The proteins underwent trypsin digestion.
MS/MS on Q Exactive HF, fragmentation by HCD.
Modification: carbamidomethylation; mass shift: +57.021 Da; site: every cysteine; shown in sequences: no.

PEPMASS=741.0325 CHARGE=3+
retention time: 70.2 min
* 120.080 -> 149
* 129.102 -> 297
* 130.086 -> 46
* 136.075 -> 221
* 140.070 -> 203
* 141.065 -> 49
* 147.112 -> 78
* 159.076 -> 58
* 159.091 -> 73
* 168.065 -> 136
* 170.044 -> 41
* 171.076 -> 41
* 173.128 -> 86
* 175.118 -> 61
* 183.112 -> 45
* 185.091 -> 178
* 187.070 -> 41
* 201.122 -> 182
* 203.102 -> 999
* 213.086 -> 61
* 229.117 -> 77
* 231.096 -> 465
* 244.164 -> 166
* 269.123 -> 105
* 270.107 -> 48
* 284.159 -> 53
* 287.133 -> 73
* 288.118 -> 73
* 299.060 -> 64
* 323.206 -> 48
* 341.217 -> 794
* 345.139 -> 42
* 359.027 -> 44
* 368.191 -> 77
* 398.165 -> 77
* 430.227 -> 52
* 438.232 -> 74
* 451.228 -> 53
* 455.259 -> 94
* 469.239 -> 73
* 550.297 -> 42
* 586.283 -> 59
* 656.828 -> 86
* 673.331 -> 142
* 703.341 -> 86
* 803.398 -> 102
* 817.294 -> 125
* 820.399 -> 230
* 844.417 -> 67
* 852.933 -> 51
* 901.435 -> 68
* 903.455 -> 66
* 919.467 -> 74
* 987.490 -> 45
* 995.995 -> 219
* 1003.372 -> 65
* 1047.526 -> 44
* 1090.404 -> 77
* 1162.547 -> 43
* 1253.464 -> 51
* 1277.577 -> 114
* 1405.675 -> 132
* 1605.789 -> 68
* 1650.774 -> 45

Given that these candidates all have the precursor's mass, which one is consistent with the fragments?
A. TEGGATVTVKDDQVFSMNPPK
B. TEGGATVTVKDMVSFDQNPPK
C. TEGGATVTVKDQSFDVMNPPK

A, namely TEGGATVTVKDDQVFSMNPPK.

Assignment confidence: near certain
Fragment ions:
ion	m/z
imm. F	120.08
y1-H2O	129.10
y1-NH3	130.09
y1	147.11
int(EG-CO)	159.08
int(TV-CO)	173.13
int(TV-H2O)	183.11
int(EG)	187.07
int(TV)	201.12
a2	203.10
b2-H2O	213.09
b2	231.10
y2	244.16
b3-H2O	270.11
int(GGAT)	287.13
b3	288.12
y3-H2O	323.21
y3	341.22
b4	345.14
b5-H2O	398.17
y4-NH3	438.23
y8-H2O++	451.23
y4	455.26
y6	673.33
y12++	703.34
y14++	803.40
y7	820.40
y15-NH3++	844.42
y15++	852.93
y16++	903.46
y8	919.47
y19-NH3++	987.49
y19++	996.00
y9	1047.53
y10	1162.55
y11	1277.58
y12	1405.68
y14	1605.79